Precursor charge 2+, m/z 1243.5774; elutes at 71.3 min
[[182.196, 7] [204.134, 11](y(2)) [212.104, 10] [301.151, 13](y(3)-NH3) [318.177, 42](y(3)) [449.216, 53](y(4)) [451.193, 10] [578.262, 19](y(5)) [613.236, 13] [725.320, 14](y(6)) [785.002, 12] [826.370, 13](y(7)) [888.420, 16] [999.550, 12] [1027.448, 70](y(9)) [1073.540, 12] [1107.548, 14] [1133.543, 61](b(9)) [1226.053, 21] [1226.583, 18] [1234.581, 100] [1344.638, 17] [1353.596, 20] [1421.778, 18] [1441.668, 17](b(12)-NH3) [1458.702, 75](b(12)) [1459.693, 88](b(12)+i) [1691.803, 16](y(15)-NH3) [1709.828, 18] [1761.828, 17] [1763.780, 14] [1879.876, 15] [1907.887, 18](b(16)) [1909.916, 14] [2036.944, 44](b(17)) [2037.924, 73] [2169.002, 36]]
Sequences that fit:
  WAENEFSLRPIDSNTFEMNGK picked at isotope +1 - 0.85
  another sequence or form - 0.15
Formula: C109H161N29O36S
Calculated monoisotopic mass: 2484.1380 Da
Share of listed intensity explained: 53%
Protein's organism: Homo sapiens
Precursor neutral mass: 2485.140 Da (M+1 peak)
Residues the ladder does not order: W1-R9, P10-D12, S13-N14, G20-K21

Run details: This one is from Homo sapiens. Experimental condition: strain: U2OS; treatment: hydroxyurea; time: 2 h; extract: His10-SUMO-2 conjugate purification (denaturing). Protease: trypsin. Fragmentation was done with HCD.